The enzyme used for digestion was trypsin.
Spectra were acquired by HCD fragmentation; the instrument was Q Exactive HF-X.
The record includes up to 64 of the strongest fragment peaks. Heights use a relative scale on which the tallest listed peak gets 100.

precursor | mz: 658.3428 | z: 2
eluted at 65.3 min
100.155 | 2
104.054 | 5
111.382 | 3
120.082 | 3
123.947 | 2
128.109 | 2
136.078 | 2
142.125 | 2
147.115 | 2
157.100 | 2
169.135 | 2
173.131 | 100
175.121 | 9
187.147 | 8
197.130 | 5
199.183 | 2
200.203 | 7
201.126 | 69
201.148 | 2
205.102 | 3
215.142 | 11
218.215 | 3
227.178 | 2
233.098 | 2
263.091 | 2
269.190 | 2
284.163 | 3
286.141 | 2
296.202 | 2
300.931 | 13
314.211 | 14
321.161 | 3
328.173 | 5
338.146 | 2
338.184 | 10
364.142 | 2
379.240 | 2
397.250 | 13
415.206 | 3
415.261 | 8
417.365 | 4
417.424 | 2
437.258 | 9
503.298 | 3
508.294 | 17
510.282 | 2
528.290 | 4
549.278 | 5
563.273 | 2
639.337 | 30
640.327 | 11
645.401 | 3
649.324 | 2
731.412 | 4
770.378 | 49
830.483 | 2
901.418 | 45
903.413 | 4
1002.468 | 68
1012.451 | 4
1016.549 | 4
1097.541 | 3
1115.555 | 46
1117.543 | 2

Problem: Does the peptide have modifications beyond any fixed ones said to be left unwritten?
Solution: No.

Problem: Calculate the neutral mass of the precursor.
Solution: That works out to 1314.671 Da: (m/z − 1.00728) × 2.

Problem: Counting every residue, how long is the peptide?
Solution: A total of 11 residues.

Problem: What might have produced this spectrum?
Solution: SILTMMMAVYR
Confidence: 99%
Not ruled out: none close

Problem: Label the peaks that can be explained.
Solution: 175.121 (y1) | 338.184 (y2) | 437.258 (y3) | 508.294 (y4) | 639.337 (y5) | 770.378 (y6) | 901.418 (y7) | 1002.468 (y8) | 1115.555 (y9) | 201.126 (b2) | 314.211 (b3) | 415.261 (b4) | 321.161 (y2-NH3) | 1097.541 (y9-H2O) | 549.278 (y9-H2O^2) | 296.202 (b3-H2O) | 397.250 (b4-H2O) | 528.290 (b5-H2O) | 173.131 (a2) | 187.147 (internal LT-CO) | 197.130 (internal LT-H2O) | 199.183 (internal IL-CO) | 205.102 (internal TM-CO) | 215.142 (internal LT) | 227.178 (internal IL) | 233.098 (internal TM) | 263.091 (internal MM) | 364.142 (internal TMM) | 104.054 (immonium M) | 136.078 (immonium Y)

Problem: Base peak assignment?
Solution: The annotation at m/z 173.131 is a2, which stands for the first 2 residues (SI), charge 1+, minus CO.

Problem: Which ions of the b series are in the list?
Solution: b2, b3 and b4.

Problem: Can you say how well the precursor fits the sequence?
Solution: Calc. m/z 658.3322, error +16.1 ppm.

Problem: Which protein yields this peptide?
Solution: Threonine--tRNA ligase (thrS, A0AB35FYD6, Leuconostoc gelidum), residues 405 to 415; number of other genes with the same peptide: 1.